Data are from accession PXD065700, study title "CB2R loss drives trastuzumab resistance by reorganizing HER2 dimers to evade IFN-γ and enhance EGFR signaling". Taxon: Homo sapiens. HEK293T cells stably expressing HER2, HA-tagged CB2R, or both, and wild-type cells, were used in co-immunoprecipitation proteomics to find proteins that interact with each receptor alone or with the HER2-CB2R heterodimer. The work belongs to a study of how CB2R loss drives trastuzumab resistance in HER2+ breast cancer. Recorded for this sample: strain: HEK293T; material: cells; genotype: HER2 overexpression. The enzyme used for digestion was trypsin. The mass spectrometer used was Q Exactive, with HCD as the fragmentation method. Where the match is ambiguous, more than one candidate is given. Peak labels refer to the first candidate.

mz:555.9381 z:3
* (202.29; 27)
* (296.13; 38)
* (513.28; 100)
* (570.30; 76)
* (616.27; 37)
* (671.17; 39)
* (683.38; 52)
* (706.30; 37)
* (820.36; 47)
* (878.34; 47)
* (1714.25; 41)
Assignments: y4 513.28, y5 570.30, y6 683.38, b6 706.30, b7 820.36
Best match: M[Oxidation]KETAENYLGH[Carbamidomethyl]TAK
Assignment confidence: very low
Precursor neutral mass: 1664.792 Da